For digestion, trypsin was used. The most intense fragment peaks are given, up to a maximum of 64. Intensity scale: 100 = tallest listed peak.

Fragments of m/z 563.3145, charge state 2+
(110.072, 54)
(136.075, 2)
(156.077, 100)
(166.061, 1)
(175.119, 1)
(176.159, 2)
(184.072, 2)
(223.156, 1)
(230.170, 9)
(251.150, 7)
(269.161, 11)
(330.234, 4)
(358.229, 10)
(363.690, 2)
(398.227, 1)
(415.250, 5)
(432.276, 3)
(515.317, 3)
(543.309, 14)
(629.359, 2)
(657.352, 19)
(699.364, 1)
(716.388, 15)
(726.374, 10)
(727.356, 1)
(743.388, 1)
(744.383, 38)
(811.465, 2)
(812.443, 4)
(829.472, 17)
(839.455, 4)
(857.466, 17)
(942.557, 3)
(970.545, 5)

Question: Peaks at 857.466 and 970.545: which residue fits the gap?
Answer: With a residue mass of 113.084, leucine or isoleucine (L/I) matches the gap of 113.079.

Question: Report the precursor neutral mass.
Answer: It comes to 1124.614 Da, via (m/z − 1.00728) × 2.

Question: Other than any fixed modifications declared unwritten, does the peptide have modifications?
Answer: Yes. What should be reported: a TMT 6/10/11-plex tag on the N-terminus.

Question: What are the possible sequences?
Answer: [+229.1629]-QGQNSLLH
Assignment confidence: 99%
Not ruled out: none close

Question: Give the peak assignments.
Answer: 110.072 -> imm H; 156.077 -> y1; 230.170 -> intact tag; 251.150 -> y2-18; 269.161 -> y2; 330.234 -> a1; 358.229 -> b1; 398.227 -> b2-17; 415.250 -> b2; 515.317 -> a3; 543.309 -> b3; 629.359 -> a4; 657.352 -> b4; 716.388 -> a5; 726.374 -> b5-18; 727.356 -> b5-17; 744.383 -> b5; 829.472 -> a6; 839.455 -> b6-18; 857.466 -> b6; 942.557 -> a7; 970.545 -> b7

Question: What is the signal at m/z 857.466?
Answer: Ion: b6. m/z: 857.466. Corresponds to the first 6 residues (QGQNSL), charge 1+.

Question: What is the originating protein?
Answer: Isochorismatase domain-containing protein 2 (ISOC2, Q96AB3), residues 198 to 205.

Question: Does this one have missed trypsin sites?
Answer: No, none.